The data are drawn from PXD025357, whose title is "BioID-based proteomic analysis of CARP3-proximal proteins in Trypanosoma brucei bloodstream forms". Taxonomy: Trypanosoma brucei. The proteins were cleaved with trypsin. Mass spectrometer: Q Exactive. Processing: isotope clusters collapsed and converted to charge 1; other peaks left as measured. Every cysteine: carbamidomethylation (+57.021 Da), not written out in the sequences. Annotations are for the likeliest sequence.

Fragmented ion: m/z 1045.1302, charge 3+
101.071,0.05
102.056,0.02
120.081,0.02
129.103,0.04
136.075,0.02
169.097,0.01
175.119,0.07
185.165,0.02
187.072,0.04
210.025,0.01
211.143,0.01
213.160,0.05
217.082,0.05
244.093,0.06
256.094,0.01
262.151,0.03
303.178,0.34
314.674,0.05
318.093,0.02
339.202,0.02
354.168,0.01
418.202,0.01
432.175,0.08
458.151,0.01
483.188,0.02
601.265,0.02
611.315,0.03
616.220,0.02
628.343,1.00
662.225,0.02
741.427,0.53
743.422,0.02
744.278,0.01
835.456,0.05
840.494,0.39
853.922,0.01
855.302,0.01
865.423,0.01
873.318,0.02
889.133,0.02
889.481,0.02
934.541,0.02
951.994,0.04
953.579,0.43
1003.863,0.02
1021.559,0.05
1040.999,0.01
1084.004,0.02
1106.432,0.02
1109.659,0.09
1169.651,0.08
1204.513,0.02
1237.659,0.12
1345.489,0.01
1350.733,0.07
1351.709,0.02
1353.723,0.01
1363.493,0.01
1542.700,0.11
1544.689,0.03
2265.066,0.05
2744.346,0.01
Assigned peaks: y1 (175.119), y2 (303.178), y3 (418.202), y5 (628.343), y5++ (314.674), y6 (741.427), y7 (840.494), y8 (953.579), y10 (1109.659), b2 (187.072), b3 (244.093), b7 (616.220), b9 (744.278), b10 (873.318), b14 (1363.493), y5-NH3 (611.315), b6-H2O (483.188), b10-H2O (855.302), b14-H2O (1345.489), internal-VL-CO (185.165), internal-IP (211.143), internal-VL (213.160), internal-ES (217.082), internal-SDD (318.093), imm Q (101.071), imm E (102.056)
Potential peptides: {"GEGAGEDGAEM[+15.9949]DDLGGESDDTGVLVIPLDQR": "90%"}
Modified residues: oxidation on M11
Precursor mass error: +0.3 ppm
Intensity explained: 74%
Bonds covered: 14 of 30
Peptide ends: one end was not made by the enzyme